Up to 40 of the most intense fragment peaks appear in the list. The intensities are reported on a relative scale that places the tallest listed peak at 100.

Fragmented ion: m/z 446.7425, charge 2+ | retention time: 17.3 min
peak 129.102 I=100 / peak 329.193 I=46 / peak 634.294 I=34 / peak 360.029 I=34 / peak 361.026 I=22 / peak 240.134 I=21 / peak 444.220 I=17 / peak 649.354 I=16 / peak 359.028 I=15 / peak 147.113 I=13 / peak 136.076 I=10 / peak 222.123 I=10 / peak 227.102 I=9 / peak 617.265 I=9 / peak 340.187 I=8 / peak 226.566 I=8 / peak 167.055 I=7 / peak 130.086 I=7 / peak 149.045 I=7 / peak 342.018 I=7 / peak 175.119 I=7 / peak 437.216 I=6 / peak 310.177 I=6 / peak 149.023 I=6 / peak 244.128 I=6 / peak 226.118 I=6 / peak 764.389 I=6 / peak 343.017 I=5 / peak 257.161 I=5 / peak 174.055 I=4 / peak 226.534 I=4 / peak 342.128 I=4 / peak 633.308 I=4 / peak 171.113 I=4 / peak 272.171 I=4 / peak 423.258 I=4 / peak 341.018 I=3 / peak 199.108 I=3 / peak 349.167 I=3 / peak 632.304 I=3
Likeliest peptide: KDPELYK
How sure: very high
Modified residues: none | Chemical formula: C41H65N9O13 | Error: +0.3 ppm | Cleavages seen: 5 of 6 | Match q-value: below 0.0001 | Source protein: Small ribosomal subunit protein uS15 (rpsO, H9UEM3) | Residues: 68-74 | Measured neutral mass: 891.470 Da | Residues the ladder does not order: P3-E4
Assignments: 147.11 y1, 310.18 y2, 423.26 y3, 649.35 y5, 764.39 y6, 244.13 b2, 129.10 y1-18, 130.09 y1-17, 226.12 b2-18, 227.10 b2-17, 136.08 imm(Y)

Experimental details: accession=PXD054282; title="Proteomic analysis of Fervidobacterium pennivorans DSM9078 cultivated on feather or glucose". The material is from Fervidobacterium pennivorans DSM 9078. Protease: trypsin. Run on Orbitrap Exploris 480.